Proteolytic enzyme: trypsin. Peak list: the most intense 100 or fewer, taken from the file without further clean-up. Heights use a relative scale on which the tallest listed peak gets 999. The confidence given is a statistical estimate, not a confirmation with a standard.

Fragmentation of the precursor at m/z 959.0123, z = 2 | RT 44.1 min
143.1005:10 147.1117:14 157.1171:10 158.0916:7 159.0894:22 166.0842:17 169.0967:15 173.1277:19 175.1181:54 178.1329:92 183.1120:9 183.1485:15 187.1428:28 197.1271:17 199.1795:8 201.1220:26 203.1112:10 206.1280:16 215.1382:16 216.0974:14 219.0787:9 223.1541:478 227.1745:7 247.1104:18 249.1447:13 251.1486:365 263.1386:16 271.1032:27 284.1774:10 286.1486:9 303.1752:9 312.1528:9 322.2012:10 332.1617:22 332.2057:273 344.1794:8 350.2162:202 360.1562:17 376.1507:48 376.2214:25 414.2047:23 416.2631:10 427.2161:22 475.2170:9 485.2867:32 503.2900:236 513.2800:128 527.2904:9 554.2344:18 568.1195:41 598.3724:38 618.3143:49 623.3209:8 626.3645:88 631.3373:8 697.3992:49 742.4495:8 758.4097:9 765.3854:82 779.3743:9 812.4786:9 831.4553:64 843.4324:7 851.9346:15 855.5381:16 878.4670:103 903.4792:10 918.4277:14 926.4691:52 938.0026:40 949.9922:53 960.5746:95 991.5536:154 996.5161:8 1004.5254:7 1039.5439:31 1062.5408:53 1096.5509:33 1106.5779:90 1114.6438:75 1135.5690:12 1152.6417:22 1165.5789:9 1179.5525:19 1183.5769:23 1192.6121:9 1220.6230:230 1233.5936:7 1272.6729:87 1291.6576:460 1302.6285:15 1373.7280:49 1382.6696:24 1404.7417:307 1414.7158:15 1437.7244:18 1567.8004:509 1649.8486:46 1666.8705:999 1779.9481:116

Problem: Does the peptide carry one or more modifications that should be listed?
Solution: No modifications to list.

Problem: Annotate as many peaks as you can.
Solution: 175.12 -> y1+; 303.18 -> y2+; 416.26 -> y3+; 503.29 -> y4+; 618.31 -> y5+; 765.39 -> y6+; 878.47 -> y7+; 991.55 -> y8+; 1106.58 -> y9+; 1220.62 -> y10+; 1291.66 -> y11+; 1404.74 -> y12+; 1567.80 -> y13+; 1666.87 -> y14+; 1779.95 -> y15+; 251.15 -> b2+; 350.22 -> b3+; 513.28 -> b4+; 626.36 -> b5+; 697.40 -> b6+; 926.47 -> b8+; 1039.54 -> b9+; 1152.64 -> b10+; 1414.72 -> b12+; 158.09 -> y1-NH3+; 286.15 -> y2-NH3+; 1649.85 -> y14-NH3+; 332.21 -> b3-H2O+; 223.15 -> a2+; 485.29 -> a4+; 598.37 -> a5+; 173.13 -> int SL-CO; 183.11 -> int SL-H2O; 199.18 -> int IL-CO; 201.12 -> int SL; 227.17 -> int IL; 263.14 -> int VY; 376.22 -> int IVY

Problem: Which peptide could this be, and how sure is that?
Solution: HIVYLANDILFDSLQR
Estimated probability: 99%

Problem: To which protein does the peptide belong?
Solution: SUPPRESSOR-OF-WHITE-APRICOT/SURP RNA-binding domain containing protein 1 (SWAP1, O49570), residues 325 to 340.

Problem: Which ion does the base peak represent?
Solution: That's y14+ at m/z 1666.8705, in other words the last 14 residues (VYLANDILFDSLQR), charge 1+.

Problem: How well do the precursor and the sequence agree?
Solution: m/z (calc) = 959.0151; error = -2.9 ppm.